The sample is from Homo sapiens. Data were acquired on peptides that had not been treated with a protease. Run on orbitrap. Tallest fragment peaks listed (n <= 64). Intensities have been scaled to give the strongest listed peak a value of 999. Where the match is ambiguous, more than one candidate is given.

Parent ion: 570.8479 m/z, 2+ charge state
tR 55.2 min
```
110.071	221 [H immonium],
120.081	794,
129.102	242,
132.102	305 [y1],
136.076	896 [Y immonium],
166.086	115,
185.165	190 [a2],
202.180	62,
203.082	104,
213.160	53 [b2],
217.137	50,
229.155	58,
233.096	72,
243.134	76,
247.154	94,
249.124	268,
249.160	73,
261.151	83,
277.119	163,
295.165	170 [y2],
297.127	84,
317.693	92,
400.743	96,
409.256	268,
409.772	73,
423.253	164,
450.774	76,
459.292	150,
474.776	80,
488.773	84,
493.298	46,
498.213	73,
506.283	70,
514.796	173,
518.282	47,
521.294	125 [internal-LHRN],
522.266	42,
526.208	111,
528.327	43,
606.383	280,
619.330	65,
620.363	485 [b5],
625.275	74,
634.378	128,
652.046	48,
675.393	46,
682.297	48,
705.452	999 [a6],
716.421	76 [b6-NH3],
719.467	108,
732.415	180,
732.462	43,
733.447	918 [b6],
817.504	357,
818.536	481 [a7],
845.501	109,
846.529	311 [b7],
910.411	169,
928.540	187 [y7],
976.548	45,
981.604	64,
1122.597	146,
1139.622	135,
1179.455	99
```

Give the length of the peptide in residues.
Length: 9 residues.

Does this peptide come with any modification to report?
The answer is no.

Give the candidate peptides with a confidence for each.
  VLHRNLIYL [confident]

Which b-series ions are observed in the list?
b2, b5, b6 and b7.

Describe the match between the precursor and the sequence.
With a calculated m/z of 570.8480, the error comes to -0.2 ppm.

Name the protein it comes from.
SS18-like protein 2 (SS18L2, Q9UHA2), residues 53 to 61.

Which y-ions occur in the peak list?
y1, y2 and y7.